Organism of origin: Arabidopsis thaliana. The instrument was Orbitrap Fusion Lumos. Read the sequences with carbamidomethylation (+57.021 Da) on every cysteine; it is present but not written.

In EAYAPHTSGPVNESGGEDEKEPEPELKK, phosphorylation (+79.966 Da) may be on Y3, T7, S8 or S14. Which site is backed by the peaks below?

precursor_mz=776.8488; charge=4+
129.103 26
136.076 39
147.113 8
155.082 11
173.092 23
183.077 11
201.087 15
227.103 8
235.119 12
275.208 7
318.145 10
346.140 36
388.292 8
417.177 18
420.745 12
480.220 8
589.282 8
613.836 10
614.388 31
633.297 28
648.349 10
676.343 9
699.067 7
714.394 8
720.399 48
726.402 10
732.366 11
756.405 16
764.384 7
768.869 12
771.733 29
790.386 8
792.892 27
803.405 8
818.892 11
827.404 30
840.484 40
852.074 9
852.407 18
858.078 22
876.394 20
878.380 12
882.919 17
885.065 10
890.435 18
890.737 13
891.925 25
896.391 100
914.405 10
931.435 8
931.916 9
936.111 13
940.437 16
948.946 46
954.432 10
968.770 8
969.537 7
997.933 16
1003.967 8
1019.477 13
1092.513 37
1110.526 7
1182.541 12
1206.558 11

The modification is placed on S14, which gives EAYAPHTSGPVNES[Phospho]GGEDEKEPEPELKK. The signal assigned to y_15(2+) at 876.394, y_17(2+) at 997.933 and b_11 at 1110.526 is compatible with S14 and not with S8. What is seen for y_15(2+) at 876.394, y_17(2+) at 997.933 and b_11 at 1110.526 fits S14 and does not fit T7. The ion evidence from y_15(2+) at 876.394, y_24(3+) at 890.737 and y_17(2+) at 997.933 matches a modified S14 and not a modification on Y3.

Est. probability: 99%
Matched peaks: 896.39 b_9-H2O, 948.95 y_17-H3PO4(2+), 840.48 y_7, 136.08 imm(Y), 1092.51 b_11-H2O, 346.14 b_3-H2O, 614.39 y_5, 827.40 y_15-H3PO4(2+), 792.89 y_14(2+), 129.10 y_1-H2O, 891.93 y_16-H3PO4(2+), 173.09 a_2, 876.39 y_15(2+), 417.18 b_4-H2O, 997.93 y_17(2+), 201.09 b_2, 890.74 y_24(3+), 420.75 y_7(2+), 235.12 int(PH), 1206.56 b_12-H2O, 183.08 b_2-H2O, 155.08 int(GP), 613.84 y_10(2+), 914.41 b_9, 726.40 y_6-NH3, 931.92 y_16-H2O(2+), 227.10 int(EP), 968.77 y_26(3+), 388.29 y_3, 147.11 y_1, 480.22 int(PHTSG), 275.21 y_2, 1110.53 b_11, 764.38 y_13(2+)